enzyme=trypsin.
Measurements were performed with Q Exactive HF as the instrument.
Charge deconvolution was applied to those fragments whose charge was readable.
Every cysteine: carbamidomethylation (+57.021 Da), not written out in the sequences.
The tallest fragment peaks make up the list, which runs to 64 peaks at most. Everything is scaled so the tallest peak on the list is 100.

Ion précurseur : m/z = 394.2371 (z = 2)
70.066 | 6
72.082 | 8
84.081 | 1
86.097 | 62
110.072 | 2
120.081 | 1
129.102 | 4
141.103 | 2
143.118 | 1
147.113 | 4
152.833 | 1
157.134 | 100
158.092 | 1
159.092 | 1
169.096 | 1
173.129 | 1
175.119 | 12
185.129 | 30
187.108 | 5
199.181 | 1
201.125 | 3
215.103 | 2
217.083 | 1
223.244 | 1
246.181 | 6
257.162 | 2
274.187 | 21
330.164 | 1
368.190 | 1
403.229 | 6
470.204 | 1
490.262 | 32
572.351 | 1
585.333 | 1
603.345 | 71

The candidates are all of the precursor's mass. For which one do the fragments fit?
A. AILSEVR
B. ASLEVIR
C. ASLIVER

Result: A, AILSEVR. Matching b and y ions: 6 for A, 1 for B and 2 for C.

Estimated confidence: 0.98
Annotation: 175.119 [y_1]; 274.187 [y_2]; 403.229 [y_3]; 490.262 [y_4]; 603.345 [y_5]; 185.129 [b_2]; 158.092 [y_1-NH3]; 257.162 [y_2-NH3]; 585.333 [y_5-H2O]; 157.134 [a_2]; 173.129 [int LS-CO]; 201.125 [int LS]; 217.083 [int SE]; 330.164 [int LSE]; 72.082 [imm V]; 86.097 [imm L/I]